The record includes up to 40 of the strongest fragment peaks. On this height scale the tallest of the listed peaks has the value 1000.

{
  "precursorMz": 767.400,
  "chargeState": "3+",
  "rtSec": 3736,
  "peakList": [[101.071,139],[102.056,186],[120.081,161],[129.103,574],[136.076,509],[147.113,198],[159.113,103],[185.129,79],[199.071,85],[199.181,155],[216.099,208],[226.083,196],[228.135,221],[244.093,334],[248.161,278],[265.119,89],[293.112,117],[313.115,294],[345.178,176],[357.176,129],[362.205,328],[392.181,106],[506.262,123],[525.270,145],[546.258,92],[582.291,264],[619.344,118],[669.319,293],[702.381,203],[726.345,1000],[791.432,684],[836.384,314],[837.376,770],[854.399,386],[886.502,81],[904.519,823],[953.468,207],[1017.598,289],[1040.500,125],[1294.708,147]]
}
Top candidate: KVYDLTALLNESVQGSGYNTK, probability 99%
PTMs: none
Formula: C101H162N26O35
Matched intensity: 88%
Measured neutral mass: 2299.178 Da
Fragment annotation: 147.113 -> y1; 248.161 -> y2; 362.205 -> y3; 525.270 -> y4; 582.291 -> y5; 669.319 -> y6; 726.345 -> y7; 854.399 -> y8; 953.468 -> y9; 1040.500 -> y10; 506.262 -> b4; 619.344 -> b5; 791.432 -> b7; 904.519 -> b8; 1017.598 -> b9; 129.103 -> y1-H2O; 345.178 -> y3-NH3; 836.384 -> y8-H2O; 837.376 -> y8-NH3; 702.381 -> b6-H2O; 886.502 -> b8-H2O; 185.129 -> internal-AL; 216.099 -> internal-NT; 226.083 -> internal-NE-H2O; 228.135 -> internal-LN; 244.093 -> internal-NE; 357.176 -> internal-LNE; 392.181 -> internal-YDL; 101.071 -> imm. Q; 102.056 -> imm. E; 136.076 -> imm. Y

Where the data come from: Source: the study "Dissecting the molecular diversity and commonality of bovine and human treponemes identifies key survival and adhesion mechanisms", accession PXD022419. The sample: material: cell pellet. Digestion protease: trypsin. Acquired on Q Exactive.